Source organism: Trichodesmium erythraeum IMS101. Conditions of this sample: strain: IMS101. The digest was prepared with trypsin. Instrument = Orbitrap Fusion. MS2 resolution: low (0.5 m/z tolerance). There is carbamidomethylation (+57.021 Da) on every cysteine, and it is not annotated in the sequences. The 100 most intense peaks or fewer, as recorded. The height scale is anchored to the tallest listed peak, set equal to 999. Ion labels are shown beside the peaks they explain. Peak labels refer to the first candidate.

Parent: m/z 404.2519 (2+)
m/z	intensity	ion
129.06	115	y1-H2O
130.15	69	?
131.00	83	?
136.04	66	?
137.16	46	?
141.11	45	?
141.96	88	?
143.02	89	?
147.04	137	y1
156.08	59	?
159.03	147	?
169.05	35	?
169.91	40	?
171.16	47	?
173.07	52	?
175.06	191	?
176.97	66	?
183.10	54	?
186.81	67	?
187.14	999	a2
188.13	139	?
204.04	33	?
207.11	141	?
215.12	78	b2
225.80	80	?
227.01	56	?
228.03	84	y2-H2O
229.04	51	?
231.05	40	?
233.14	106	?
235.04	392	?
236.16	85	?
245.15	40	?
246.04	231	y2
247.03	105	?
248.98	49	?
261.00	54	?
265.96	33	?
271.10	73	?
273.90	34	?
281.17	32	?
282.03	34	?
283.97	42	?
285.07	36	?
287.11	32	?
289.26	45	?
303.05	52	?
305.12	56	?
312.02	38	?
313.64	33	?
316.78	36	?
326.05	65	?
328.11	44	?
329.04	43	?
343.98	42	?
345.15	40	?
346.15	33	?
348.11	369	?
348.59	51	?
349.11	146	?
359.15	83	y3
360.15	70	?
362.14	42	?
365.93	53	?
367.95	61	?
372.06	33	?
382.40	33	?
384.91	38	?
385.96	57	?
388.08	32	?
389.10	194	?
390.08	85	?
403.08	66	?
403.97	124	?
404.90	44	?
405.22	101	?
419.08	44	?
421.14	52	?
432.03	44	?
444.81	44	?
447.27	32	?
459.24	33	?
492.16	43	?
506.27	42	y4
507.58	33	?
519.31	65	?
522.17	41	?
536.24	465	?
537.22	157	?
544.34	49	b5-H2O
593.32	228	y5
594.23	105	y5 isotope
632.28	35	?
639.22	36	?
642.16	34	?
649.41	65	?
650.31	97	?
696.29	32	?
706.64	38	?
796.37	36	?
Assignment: TISFIVK
Chance of being right: 99%
Modifications: none
Chemical formula: C39H66N8O10
Theoretical neutral mass: 806.4902 Da
Precursor mass error: -1.2 ppm
Cleavages seen: 5 of 6
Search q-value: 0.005
From protein: DUF4382 domain-containing protein (Tery_2785, Q110V8)
Residues: 170-176
Neutral mass: 806.489 Da